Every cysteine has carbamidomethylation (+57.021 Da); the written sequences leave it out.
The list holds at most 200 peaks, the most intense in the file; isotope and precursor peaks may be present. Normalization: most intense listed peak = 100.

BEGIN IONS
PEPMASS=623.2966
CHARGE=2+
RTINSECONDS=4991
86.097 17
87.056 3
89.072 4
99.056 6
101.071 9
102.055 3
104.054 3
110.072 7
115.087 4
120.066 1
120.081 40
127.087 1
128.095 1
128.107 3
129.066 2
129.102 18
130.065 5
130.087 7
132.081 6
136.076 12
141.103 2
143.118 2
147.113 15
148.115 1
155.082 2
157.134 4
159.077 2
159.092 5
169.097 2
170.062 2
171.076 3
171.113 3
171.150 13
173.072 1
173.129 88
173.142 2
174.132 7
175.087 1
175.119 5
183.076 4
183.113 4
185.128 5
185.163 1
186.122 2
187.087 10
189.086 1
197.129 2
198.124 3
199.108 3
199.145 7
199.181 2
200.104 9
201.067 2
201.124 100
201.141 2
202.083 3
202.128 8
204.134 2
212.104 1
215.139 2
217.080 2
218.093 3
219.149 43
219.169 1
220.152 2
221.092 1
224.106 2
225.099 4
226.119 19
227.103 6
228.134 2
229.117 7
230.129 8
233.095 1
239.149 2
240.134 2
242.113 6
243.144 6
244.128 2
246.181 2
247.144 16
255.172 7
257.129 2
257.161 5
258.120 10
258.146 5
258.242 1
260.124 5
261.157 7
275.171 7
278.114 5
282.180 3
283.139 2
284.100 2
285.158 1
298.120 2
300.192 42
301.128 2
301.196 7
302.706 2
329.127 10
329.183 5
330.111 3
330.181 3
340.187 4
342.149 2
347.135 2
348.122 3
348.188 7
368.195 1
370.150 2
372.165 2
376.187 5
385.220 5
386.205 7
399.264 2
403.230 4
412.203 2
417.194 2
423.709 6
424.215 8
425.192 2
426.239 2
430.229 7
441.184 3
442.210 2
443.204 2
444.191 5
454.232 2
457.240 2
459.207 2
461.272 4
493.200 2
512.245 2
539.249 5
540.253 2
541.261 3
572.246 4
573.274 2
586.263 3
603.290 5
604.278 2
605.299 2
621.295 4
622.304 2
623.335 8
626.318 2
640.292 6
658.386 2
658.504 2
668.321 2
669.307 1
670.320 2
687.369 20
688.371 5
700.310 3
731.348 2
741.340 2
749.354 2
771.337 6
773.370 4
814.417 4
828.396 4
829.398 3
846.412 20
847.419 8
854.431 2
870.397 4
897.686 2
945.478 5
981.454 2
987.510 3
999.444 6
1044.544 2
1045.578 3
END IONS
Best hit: FVEVMTDYNK (99%)
Modified residues: none
Error: +3.1 ppm
Explained intensity: 23%
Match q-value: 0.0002
Stretches of unproven order: F1-V2
Fragment assignments:
y1: 147.113
y2: 261.157
y3: 424.215
y4: 539.249
y5: 640.292
y6: 771.337
y7: 870.397
y8: 999.444
b2: 247.144
b3: 376.187
y1-H2O: 129.102
y1-NH3: 130.087
y2-H2O: 243.144
y2-NH3: 244.128
y8-H2O: 981.454
b4-H2O: 457.240
a2: 219.149
a3: 348.188
internal-MTD-H2O: 330.111
internal-MTD: 348.122
imm. N: 87.056
imm. E: 102.055
imm. M: 104.054
imm. F: 120.081
imm. Y: 136.076
y1 M+1: 148.115
a2 M+1: 220.152
y4 M+1: 540.253

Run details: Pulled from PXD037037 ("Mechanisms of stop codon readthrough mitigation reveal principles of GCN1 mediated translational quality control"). The study's record names Caenorhabditis elegans and Homo sapiens. Protein digestion was performed with trypsin. The mass spectrometer used was Q Exactive HF, with HCD as the fragmentation method.